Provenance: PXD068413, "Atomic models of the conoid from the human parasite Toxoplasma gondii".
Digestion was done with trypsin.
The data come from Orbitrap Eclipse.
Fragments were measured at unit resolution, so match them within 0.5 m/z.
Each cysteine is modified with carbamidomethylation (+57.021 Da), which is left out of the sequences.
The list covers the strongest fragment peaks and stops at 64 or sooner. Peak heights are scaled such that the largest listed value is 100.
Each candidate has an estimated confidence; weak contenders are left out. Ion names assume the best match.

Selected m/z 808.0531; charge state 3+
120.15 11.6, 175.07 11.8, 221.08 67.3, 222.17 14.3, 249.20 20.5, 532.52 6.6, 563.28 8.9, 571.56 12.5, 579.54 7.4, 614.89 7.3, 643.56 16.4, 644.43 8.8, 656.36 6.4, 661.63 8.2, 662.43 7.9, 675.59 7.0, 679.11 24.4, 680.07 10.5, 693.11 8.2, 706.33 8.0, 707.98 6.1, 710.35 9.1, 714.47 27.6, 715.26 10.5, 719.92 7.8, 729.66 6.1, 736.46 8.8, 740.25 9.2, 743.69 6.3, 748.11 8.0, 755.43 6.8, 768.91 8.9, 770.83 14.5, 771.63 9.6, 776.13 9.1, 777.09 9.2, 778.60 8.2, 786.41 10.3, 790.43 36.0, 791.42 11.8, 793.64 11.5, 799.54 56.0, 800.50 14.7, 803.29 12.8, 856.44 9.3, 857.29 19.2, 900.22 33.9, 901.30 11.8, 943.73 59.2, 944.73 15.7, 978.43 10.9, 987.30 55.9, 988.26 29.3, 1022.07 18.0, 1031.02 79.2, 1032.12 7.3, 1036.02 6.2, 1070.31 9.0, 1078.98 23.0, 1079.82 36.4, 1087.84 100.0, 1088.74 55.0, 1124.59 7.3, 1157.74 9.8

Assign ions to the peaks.
y1+ = 175.07, y11++ = 614.89, y12++ = 643.56, y13++ = 679.11, y14++ = 714.47, y15++ = 770.83, y16++ = 799.54, y17++ = 856.44, y18++ = 900.22, y19++ = 943.73, y22++ = 1087.84, b2+ = 249.20, y16-H2O++ = 790.43, a2+ = 221.08, y17+++ or y10++ = 571.56, y20++ or y8+ = 987.30, immonium F = 120.15

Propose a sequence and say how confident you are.
1. TFNSSSSNGLAAGSPGQNQQTGRR (near certain, 99%)

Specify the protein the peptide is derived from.
RNA helicase (DDX3X, A0A125YSI7), residues 77 to 100.

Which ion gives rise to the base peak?
You are looking at y22++ at m/z 1087.84, which corresponds to the last 22 residues (NSSSSNGLAAGSPGQNQQTGRR), charge 2+.